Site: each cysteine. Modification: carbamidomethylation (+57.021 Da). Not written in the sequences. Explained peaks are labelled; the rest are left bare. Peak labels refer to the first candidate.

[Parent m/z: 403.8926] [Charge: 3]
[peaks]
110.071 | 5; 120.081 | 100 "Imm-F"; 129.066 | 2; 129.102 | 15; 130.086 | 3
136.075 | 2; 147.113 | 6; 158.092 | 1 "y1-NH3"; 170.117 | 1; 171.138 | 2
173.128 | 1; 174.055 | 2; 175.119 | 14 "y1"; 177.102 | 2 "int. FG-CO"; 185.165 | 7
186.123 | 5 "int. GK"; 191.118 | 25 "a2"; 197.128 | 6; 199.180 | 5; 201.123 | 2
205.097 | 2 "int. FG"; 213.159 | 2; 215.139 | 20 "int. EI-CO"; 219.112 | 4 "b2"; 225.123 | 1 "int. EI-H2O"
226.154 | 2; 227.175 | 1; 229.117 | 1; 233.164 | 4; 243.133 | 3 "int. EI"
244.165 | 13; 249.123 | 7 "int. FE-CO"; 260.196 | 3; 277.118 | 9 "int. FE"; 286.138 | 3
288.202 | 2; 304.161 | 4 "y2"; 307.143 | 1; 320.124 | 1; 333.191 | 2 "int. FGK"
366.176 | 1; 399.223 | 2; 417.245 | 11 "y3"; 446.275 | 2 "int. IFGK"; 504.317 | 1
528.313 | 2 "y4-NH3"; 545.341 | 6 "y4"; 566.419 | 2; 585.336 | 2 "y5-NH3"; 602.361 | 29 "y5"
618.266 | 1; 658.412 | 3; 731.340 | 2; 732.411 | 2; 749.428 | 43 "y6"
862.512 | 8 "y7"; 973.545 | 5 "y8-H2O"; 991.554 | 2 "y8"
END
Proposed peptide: AFEIFGKIER
Certainty: 0.99
Modifications: none | Chemical formula: C57H88N14O15 | Calculated monoisotopic mass: 1208.6554 Da | Mass error: +0.5 ppm | Explained intensity: 74% | Neutral mass: 1208.656 Da

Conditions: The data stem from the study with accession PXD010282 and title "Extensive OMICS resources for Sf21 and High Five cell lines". Species in the dataset: Spodoptera frugiperda and Trichoplusia ni. Protease for the digest: trypsin. Note that fragments of known charge are reported as if singly charged.